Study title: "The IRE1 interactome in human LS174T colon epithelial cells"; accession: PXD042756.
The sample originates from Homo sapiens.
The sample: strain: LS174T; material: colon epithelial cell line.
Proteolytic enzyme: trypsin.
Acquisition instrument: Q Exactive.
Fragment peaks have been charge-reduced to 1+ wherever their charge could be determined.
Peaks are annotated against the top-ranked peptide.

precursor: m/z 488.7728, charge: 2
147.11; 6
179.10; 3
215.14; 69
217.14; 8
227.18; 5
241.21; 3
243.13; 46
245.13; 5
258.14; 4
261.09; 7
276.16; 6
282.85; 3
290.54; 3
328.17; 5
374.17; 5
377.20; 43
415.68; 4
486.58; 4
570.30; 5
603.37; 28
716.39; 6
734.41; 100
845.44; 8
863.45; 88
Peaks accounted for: 734.41 is y_6; 863.45 is y_7; 215.14 is a_2; 243.13 is b_2; 377.20 is y_3; 603.37 is y_5; 217.14 is int MI-CO; 845.44 is y_7-H2O; 261.09 is int EM; 147.11 is y_1; 716.39 is y_6-H2O; 276.16 is y_2; 374.17 is b_3; 227.18 is int IL; 245.13 is int MI; 258.14 is y_2-H2O
Proposed peptides:
  IEMILTEK: 99%
Modifications: none; Molecular formula: C43H77N9O14S; Precursor error: -0.0 ppm; Backbone bonds with an ion: 6 of 7; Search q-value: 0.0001; Termini: one end was not made by the enzyme